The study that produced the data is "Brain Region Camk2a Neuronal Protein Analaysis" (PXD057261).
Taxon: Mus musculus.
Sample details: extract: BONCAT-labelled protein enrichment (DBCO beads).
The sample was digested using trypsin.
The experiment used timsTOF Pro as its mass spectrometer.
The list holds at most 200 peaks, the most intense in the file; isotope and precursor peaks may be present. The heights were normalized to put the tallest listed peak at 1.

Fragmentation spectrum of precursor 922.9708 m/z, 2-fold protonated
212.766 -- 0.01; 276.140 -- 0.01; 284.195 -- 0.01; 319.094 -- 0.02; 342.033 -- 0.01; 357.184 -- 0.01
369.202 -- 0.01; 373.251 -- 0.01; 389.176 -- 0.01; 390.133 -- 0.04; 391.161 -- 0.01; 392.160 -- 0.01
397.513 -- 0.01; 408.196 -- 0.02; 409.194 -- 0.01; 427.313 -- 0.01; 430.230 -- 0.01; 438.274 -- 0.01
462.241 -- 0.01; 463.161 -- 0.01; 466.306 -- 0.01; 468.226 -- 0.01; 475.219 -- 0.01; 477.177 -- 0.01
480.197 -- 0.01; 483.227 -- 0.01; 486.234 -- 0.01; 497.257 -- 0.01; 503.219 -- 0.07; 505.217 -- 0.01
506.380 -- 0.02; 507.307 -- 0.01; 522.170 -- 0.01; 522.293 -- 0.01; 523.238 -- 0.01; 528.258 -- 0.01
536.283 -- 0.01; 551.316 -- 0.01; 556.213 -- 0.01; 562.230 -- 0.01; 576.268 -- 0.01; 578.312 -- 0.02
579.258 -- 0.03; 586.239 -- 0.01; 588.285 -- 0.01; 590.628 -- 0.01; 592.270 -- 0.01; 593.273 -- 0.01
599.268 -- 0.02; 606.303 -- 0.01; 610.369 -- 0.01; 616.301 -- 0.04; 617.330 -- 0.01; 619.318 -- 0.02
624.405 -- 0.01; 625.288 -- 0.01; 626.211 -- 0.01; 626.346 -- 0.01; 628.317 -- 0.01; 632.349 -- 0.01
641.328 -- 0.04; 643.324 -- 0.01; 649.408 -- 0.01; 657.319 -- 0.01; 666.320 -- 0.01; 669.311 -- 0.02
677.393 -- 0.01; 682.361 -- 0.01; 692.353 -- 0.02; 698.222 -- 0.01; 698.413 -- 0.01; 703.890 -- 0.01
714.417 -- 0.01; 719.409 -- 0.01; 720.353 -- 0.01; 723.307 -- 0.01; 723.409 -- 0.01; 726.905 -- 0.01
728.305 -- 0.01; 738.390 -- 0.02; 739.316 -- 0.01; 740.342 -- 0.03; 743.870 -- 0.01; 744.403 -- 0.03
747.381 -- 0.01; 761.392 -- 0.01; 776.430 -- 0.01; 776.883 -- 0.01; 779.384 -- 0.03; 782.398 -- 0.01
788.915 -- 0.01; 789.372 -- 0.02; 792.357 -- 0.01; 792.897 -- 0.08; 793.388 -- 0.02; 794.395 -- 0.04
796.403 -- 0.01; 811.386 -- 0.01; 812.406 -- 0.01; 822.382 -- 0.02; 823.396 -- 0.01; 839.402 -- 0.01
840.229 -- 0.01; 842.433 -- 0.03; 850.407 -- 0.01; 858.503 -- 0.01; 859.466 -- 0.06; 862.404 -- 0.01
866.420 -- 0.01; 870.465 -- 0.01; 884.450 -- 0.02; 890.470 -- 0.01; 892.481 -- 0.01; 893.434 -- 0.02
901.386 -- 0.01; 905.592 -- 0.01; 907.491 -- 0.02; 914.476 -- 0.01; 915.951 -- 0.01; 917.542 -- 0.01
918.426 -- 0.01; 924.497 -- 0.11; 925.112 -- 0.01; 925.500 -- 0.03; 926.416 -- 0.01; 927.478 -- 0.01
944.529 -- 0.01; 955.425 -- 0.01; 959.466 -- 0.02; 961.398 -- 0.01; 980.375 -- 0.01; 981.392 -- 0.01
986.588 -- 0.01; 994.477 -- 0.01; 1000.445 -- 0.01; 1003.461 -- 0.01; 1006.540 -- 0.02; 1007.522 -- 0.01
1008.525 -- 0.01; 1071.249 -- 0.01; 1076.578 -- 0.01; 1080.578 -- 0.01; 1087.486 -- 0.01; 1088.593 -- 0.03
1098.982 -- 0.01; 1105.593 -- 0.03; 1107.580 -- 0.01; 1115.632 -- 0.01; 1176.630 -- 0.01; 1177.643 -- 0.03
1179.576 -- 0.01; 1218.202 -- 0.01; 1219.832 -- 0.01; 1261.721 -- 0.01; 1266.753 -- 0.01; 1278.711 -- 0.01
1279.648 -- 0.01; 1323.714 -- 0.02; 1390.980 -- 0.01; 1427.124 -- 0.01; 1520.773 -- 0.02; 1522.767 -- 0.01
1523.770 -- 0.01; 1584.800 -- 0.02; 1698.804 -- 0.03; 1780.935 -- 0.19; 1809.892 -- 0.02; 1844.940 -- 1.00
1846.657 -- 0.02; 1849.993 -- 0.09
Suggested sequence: FINM(ox)FAVLDELKNM(ox)K
Chance of being right: 90%
Modifications: oxidation on M4 and oxidation on M14 | Elemental formula: C83H133N19O24S2 | Calculated mass: 1843.9212 Da | Order not fixed by the main ion series: F1-I2, N3-M4, D9-L11, N13-M14
Annotated peaks: 1844.940 [precursor] | 792.897 [y13^2] | 1698.804 [b14] | 1105.593 [y9] | 740.342 [b6] | 1088.593 [y9-NH3] | 1323.714 [y11] | 408.196 [y3] | 669.311 [b5] | 822.382 [b7-NH3] | 893.434 [y7] | 1584.800 [y13] | 1006.540 [y8] | 723.307 [b6-NH3] | 536.283 [y4] | 914.476 [precursor-NH3^2] | 632.349 [y5-NH3] | 714.417 [y6-CH4SO] | 505.217 [b4-NH3] | 276.140 [y2-H2O] | 839.402 [b7] | 761.392 [y6-NH3] | 1176.630 [y10] | 391.161 [y3-NH3]